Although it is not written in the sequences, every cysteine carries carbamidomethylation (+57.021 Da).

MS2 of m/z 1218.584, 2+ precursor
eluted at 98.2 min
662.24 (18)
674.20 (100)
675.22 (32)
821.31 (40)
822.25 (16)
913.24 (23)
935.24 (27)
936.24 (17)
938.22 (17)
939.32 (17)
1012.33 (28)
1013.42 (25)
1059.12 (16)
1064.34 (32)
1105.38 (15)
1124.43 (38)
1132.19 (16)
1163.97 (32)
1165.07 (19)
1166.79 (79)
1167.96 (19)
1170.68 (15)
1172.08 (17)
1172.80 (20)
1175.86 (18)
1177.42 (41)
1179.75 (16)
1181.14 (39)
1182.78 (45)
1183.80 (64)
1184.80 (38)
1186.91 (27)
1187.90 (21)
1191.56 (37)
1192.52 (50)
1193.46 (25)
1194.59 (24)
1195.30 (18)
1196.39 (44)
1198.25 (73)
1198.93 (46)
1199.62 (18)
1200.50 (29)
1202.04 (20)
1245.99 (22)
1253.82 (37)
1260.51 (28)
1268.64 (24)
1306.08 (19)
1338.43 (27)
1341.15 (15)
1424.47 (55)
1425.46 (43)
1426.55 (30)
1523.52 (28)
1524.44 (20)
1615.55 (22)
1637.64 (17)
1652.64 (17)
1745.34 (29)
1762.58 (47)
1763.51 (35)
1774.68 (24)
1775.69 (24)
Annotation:
* 674.20 = y6
* 821.31 = y7 +F
* 935.24 = y8 +N
* 1064.34 = y9 +E
* 1177.42 = y10 +I
* 1424.47 = y12 +SC
* 1523.52 = y13 +V
* 913.24 = b8
* 1012.33 = b9 +V
* 1615.55 = b14
* 1762.58 = b15 +F
* 675.22 = y6 isotope
* 822.25 = y7 isotope
* 936.24 = y8 isotope
* 1425.46 = y12 isotope
* 1524.44 = y13 isotope
* 1763.51 = b15 isotope
Peptide: GDQELQEIVSCIENFPSAFPR
Probability: 90%
PTMs: only the fixed ones; Cleavages seen: 7 of 20; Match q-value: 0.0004

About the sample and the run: Experimental condition: material: liver. The proteins underwent trypsin digestion. The experiment used CID for fragmentation. Fragment masses are of low resolution, good to about 0.5 m/z.